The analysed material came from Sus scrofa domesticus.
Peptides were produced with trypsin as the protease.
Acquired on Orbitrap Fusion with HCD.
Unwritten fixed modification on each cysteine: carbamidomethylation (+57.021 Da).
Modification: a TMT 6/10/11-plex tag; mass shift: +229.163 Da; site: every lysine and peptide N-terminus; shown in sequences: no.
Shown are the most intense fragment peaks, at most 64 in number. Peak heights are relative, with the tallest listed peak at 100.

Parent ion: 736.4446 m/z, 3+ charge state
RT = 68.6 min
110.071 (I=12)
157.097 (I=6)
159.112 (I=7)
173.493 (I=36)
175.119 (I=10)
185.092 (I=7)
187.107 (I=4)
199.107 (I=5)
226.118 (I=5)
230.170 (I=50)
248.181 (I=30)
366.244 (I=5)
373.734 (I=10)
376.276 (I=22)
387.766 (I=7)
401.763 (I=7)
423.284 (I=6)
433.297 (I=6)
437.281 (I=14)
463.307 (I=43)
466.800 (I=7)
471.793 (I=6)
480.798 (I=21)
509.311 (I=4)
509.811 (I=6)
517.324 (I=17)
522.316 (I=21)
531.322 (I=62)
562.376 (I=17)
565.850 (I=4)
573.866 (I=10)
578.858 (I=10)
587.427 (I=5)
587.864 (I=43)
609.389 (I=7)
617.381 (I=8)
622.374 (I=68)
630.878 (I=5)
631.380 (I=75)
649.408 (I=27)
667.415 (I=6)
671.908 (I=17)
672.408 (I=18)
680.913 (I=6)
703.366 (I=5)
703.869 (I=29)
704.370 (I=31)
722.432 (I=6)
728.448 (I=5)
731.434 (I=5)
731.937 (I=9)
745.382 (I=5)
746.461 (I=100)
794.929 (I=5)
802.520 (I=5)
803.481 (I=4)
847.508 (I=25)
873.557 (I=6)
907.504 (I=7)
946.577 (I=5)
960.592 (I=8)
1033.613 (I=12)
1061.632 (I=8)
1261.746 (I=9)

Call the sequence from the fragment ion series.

Charge 3+ and m/z 736.4446 put the neutral mass of the precursor at 2206.312 Da.

From the C-terminus, the y series, with water plus one proton (19.018) as its origin:
y1 376.276: +357.258 = K(+229.16)
y2 463.307: +87.031 = S
y3 562.376: +99.069 = V
y4 649.408: +87.032 = S
y5 746.461: +97.053 = P
y6 847.508: +101.047 = T
y7 946.577: +99.069 = V
y8 1033.613: +87.036 = S
MH+ minus the last y ion: 1173.71 = an unresolved gap

b series | from N-terminus | start H+ (1.007):
b1 587.427: +586.420 = K(+229.16) with the terminal +229.16
b 802.520: +215.093 = a gap that may be N + T, or Q + S (this step gives no order)
b 873.557: +71.037 = A
b 960.592: +87.035 = S
b 1061.632: +101.040 = T
b 1261.746: +200.114 = a gap that may be L/I + S, or T + V (this step gives no order)

Between the cleavages of b 1061.632 and y 1033.613, by the precursor mass: 113.08 = L/I

These singly charged ions give only part of the sequence: K(215.093 Da)ASTLSVTPSVSK. Each L may be isoleucine.

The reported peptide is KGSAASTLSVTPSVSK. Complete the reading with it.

- GSA: calculated 215.091, observed 215.093
Its calculated mass is 2206.314 Da, and the precursor gives 2206.312.

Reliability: 0.99
Explained peaks: 157.097 PS-CO internal, 159.112 SV-CO internal, 185.092 PS internal, 187.107 SV internal, 199.107 TP internal, 230.170 whole tag, 366.244 b3²⁺, 373.734 y5²⁺, 376.276 y1, 401.763 b4²⁺, 437.281 b5²⁺, 463.307 y2, 471.793 b6-H2O²⁺, 480.798 b6²⁺, 522.316 b7-H2O²⁺, 531.322 b7²⁺, 562.376 y3, 578.858 b8-H2O²⁺, 587.427 b1, 587.864 b8²⁺, 622.374 b9-H2O²⁺, 631.380 b9²⁺, 649.408 y4, 671.908 b10-H2O²⁺, 672.408 b10-H2O²⁺ 13C, 680.913 b10²⁺, 722.432 b11-H2O²⁺, 728.448 y5-H2O, 731.434 b11²⁺, 746.461 y5, 802.520 b4, 847.508 y6, 873.557 b5, 946.577 y7, 960.592 b6, 1033.613 y8, 1061.632 b7, 1261.746 b9